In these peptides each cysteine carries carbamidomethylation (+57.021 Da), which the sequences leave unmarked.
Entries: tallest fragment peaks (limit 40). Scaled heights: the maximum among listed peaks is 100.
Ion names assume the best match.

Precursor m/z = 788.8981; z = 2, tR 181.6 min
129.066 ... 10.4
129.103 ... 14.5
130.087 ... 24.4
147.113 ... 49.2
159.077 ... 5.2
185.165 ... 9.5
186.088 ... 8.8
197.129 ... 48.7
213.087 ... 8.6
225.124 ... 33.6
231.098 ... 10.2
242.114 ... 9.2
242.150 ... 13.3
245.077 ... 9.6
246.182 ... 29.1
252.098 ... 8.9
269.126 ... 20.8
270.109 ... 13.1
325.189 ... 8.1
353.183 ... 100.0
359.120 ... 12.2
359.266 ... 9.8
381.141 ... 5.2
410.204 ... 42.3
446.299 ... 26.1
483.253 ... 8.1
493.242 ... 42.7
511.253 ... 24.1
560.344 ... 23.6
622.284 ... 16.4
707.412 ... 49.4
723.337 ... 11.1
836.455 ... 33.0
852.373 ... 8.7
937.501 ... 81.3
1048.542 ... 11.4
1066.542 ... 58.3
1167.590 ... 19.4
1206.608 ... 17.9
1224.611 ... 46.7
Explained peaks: 129.103 y_1-H2O | 130.087 y_1-NH3 | 147.113 y_1 | 159.077 int GT | 186.088 int QG | 197.129 a_2 | 213.087 int TE-H2O | 225.124 b_2 | 231.098 int TE | 242.150 int IQ | 246.182 y_2 | 325.189 a_3 | 353.183 b_3 | 359.266 y_3 | 410.204 b_4 | 446.299 y_4 | 493.242 b_5-H2O | 511.253 b_5 | 560.344 y_5 | 622.284 b_6-H2O | 707.412 y_6 | 723.337 b_7-H2O | 836.455 y_7 | 852.373 b_8-H2O | 937.501 y_8 | 1048.542 y_9-H2O | 1066.542 y_9 | 1167.590 y_10 | 1206.608 y_11-H2O | 1224.611 y_11
Assignment: (-17.03)-QIQGTETEFNSLVK
Certainty: almost certain
Could also be: none
Calculated monoisotopic mass: 1575.7781 Da
Precursor mass error: +2.3 ppm
Bonds covered: 12 of 13
Stretches of unproven order: Q1-I2

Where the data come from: Sample species: Homo sapiens. Protease: trypsin. Fragmentation used: HCD.